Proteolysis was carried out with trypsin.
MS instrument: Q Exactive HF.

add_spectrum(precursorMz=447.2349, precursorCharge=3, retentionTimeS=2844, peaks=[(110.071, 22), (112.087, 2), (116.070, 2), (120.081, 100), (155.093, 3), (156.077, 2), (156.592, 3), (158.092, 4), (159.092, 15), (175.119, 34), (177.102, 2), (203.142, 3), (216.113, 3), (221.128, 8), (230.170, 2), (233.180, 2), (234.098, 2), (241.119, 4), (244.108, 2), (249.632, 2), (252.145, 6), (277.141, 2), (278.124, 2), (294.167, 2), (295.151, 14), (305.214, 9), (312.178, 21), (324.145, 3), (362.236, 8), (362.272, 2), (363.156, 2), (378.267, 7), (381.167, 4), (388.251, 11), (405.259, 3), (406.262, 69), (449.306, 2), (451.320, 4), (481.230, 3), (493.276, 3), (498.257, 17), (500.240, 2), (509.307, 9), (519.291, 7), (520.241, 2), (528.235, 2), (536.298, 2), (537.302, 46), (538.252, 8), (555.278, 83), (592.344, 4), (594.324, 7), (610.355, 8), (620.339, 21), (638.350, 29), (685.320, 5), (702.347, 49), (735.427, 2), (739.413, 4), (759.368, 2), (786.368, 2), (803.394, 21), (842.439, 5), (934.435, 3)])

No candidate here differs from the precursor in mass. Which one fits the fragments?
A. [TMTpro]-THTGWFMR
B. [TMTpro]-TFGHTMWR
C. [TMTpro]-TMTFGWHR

Choice C, [TMTpro]-TMTFGWHR. The number of matched b and y ions is 3 for A, 4 for B and 13 for C.

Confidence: 0.99
Identified fragments:
mz,ion
175.119,y1
312.178,y2
156.592,y2++
498.257,y3
249.632,y3++
555.278,y4
702.347,y5
803.394,y6
934.435,y7
406.262,b1
537.302,b2
638.350,b3
842.439,b5
158.092,y1-NH3
294.167,y2-H2O
295.151,y2-NH3
481.230,y3-NH3
241.119,y3-NH3++
538.252,y4-NH3
685.320,y5-NH3
786.368,y6-NH3
519.291,b2-H2O
620.339,b3-H2O
378.267,a1
509.307,a2
610.355,a3
216.113,internal-GW-CO
244.108,internal-GW
324.145,internal-WH
381.167,internal-GWH
528.235,internal-FGWH
110.071,H immonium
112.087,R-NH3 immonium
120.081,F immonium
159.092,W immonium
305.214,intact tag